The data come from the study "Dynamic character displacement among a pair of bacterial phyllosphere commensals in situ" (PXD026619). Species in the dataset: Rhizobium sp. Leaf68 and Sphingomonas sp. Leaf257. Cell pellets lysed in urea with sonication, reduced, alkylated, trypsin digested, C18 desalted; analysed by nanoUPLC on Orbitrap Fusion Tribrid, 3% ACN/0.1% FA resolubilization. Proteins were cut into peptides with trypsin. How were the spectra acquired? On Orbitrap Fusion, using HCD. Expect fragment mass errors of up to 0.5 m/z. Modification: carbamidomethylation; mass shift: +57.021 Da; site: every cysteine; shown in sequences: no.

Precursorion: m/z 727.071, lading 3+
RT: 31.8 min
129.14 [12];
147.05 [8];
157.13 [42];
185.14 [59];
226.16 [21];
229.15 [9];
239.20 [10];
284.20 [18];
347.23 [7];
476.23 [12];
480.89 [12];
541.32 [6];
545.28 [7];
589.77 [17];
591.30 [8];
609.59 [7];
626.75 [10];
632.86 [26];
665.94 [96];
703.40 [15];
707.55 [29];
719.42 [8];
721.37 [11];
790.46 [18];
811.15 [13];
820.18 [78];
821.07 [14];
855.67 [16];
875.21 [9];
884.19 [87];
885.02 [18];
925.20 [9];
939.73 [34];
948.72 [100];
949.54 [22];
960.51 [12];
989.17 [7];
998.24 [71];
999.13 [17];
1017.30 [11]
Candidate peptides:
- ALVEGAPKPVKEGIAKDEAEK (prob. 0.99)
Theoretical neutral mass: 2178.1896 Da | Intensity explained: 87% | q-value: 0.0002 | Protein: Large ribosomal subunit protein bL12 (rplL, A0A147J0E5) | Residues whose order the peaks leave open: P7-K8, P9-V10, G13-I14, A19-E20
Annotation: [(129.14, "y1-H2O"), (147.05, "y1"), (157.13, "a2"), (185.14, "b2"), (284.20, "b3"), (347.23, "y3"), (476.23, "y4"), (480.89, "y9++"), (541.32, "b6"), (545.28, "y10++"), (589.77, "y17+++"), (591.30, "y5"), (609.59, "y11++"), (632.86, "y18+++"), (665.94, "y19+++"), (703.40, "y20+++"), (707.55, "y13++"), (719.42, "y6"), (721.37, "parent-H2O+++"), (790.46, "y7"), (811.15, "y15-H2O++"), (820.18, "y15++"), (855.67, "y16++"), (875.21, "y17-H2O++"), (884.19, "y17++"), (939.73, "y18-H2O++"), (948.72, "y18++"), (960.51, "y9"), (989.17, "y19-H2O++"), (998.24, "y19++"), (1017.30, "b20++")]